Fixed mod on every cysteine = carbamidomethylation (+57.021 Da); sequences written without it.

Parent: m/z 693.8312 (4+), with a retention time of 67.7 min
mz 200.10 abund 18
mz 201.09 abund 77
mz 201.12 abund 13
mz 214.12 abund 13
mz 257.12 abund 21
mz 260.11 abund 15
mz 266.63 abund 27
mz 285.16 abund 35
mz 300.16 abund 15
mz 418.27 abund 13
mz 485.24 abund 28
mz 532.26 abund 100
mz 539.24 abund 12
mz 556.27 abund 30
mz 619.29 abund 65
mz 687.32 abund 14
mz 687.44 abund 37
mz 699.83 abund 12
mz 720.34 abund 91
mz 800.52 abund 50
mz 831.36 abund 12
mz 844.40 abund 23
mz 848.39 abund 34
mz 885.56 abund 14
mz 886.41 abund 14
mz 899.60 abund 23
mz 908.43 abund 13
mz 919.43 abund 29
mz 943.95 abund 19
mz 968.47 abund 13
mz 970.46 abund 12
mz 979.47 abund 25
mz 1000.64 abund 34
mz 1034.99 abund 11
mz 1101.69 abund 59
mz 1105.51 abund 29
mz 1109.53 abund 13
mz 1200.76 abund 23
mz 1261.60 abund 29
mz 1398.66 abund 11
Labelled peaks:
532.26,y4
266.63,y4(2+)
619.29,y5
720.34,y6
848.39,y7
919.43,y8
1105.51,y9
1261.60,y11
1398.66,y12
699.83,y12(2+)
844.40,y15(2+)
908.43,y16(2+)
943.95,y17(2+)
979.47,y18(2+)
201.09,b2
300.16,b3
485.24,b5
556.27,b6
687.32,b7
886.41,b9
831.36,y7-17
970.46,y18-18(2+)
1034.99,y19-17(2+)
539.24,b6-17
200.10,int(QA)
214.12,int(VN)
257.12,int(NAA)
260.11,int(MQ)
285.16,int(VNA)
Ranked matches:
#1 AEVNAAMQAAQAAFHGVWAQTSPMER	99%
Molecular formula: C119H182N36O37S2
Calculated monoisotopic mass: 2771.2908 Da
Precursor error: +1.8 ppm
Matched intensity: 74%
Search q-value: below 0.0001
Protein's organism: Photorhabdus laumondii
Residues whose order the peaks leave open: A1-E2, N4-A5, A12-F14, G16-V17, P23-R26

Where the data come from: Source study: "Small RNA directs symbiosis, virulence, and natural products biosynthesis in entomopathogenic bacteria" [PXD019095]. Source organism: Photorhabdus laumondii. The proteins were cleaved with trypsin. Measured on Q Exactive.